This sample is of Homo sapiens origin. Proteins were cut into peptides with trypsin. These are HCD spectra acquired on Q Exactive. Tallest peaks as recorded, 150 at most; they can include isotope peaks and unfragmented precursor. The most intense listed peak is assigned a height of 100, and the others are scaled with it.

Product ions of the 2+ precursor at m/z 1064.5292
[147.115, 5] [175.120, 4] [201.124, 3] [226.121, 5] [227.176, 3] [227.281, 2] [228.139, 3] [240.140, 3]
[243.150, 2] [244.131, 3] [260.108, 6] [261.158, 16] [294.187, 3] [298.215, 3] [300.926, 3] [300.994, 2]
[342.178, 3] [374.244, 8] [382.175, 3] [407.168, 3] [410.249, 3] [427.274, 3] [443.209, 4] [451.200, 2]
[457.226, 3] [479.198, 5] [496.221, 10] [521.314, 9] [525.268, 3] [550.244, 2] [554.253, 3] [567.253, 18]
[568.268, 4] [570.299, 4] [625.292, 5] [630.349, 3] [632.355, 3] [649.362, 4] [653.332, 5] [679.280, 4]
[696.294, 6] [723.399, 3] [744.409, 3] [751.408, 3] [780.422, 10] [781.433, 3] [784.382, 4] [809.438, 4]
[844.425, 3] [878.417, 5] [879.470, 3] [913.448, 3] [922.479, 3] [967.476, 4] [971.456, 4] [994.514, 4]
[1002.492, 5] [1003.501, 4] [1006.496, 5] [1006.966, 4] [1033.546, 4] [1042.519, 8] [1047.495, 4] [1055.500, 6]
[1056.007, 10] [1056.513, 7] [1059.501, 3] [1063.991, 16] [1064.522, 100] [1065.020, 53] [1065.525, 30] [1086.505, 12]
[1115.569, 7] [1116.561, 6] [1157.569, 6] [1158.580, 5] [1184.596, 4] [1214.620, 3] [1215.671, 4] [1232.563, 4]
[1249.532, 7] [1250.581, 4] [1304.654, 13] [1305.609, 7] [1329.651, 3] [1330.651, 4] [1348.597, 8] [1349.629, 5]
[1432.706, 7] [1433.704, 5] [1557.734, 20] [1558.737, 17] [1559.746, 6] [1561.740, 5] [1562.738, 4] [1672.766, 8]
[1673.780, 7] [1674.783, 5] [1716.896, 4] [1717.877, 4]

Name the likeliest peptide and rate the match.
(pyro)-QGVNNAEKFDYVMQFLNK [99%]

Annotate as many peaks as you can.
1064.522: precursor^2; 1065.020: precursor^2 M+1; 1065.525: precursor^2 M+2; 567.253: b6; 261.158: y2; 1304.654: y10; 1086.505: b10; 496.221: b5; 780.422: y6; 1056.007: precursor-17^2; 521.314: y4; 1348.597: b12; 374.244: y3; 1042.519: y8; 1432.706: y11; 1056.513: precursor-17^2 M+1; 1249.532: b11; 1055.500: precursor-18^2; 1157.569: y9; 260.108: internal MQ; 696.294: b7; 1158.580: y9 M+1; 147.115: y1; 479.198: b5-17; 1433.704: y11 M+1; 971.456: b9; 679.280: b7-17; 649.362: y5; 244.131: y2-17; 382.175: b4; 879.470: y7; 240.140: a3